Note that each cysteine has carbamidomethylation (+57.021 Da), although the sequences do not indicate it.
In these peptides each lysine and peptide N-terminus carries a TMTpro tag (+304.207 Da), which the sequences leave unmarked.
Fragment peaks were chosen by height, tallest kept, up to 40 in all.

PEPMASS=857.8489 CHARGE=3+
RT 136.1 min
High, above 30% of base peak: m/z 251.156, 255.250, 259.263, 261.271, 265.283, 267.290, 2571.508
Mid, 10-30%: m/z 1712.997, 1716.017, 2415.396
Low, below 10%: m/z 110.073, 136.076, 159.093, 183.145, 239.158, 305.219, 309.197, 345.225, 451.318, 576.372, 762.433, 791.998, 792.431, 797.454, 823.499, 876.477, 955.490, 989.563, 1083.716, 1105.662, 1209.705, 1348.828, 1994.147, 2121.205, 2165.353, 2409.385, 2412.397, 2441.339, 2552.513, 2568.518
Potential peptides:
* TAVGENLVSALEEAKK	moderate, 70%
Measured neutral mass: 2570.525 Da
What each peak is:
y1 451.318
b3 576.372
b5 762.433
y9++ 791.998
b6 876.477
b7 989.563
y4 1083.716
b15 2121.205

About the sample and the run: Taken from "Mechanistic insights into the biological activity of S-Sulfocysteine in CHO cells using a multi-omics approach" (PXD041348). The material is from Cricetulus griseus. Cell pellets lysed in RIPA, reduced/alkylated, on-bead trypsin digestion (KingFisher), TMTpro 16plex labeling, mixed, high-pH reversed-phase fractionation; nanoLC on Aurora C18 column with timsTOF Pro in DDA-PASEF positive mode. Experimental condition: run type: fraction series; strain: CHO-K1 GS; material: cells; extract: tryptic peptides, high pH reversed-phase fraction; fraction: fraction 3. Protein cleavage by trypsin. Acquisition was done on timsTOF Pro.